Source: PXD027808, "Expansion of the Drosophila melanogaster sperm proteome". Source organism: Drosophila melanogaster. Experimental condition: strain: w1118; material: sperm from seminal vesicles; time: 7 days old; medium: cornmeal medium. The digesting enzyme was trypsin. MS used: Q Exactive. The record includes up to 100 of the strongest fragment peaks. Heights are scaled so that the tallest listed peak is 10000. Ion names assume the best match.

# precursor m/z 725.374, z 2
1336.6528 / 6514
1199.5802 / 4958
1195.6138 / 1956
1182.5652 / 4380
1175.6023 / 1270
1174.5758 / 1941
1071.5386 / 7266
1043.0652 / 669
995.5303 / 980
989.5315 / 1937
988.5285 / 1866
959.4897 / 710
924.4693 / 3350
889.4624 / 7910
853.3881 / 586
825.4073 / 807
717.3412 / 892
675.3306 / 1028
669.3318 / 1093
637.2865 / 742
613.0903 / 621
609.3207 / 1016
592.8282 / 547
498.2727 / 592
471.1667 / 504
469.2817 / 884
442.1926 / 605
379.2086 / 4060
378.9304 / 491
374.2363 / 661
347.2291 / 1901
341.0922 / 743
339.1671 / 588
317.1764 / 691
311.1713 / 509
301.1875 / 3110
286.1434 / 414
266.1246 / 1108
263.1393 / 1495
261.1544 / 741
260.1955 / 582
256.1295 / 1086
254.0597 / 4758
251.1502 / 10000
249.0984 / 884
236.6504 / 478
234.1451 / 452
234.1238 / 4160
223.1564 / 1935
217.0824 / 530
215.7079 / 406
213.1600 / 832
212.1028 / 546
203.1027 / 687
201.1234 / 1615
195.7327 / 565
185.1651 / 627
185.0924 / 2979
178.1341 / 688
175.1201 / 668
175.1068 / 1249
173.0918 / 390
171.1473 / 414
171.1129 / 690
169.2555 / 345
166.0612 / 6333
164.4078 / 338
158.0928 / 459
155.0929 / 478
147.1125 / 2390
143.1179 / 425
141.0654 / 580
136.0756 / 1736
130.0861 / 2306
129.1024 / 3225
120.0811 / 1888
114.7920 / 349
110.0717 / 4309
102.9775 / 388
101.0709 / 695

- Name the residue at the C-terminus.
  K, that is, lysine.

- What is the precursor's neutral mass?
  From (m/z − 1.00728) × 2 we get 1448.733 Da.

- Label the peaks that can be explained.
  147.1125 (y1) | 260.1955 (y2) | 347.2291 (y3) | 609.3207 (y5) | 825.4073 (y7) | 924.4693 (y8) | 1071.5386 (y9) | 1199.5802 (y10) | 1336.6528 (y11) | 251.1502 (b2) | 379.2086 (b3) | 129.1024 (y1-18) | 130.0861 (y1-17) | 1182.5652 (y10-17) | 223.1564 (a2) | 201.1234 (SI internal) | 217.0824 (SE internal) | 266.1246 (HQ internal) | 101.0709 (immonium Q) | 110.0717 (immonium H) | 120.0811 (immonium F)

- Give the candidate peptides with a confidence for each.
  IHQFVSEFDSIK
Confidence: 99%

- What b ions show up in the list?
  b2 and b3.

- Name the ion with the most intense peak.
  Peak m/z 251.1502 -> b2: the first 2 residues (IH), charge 1+.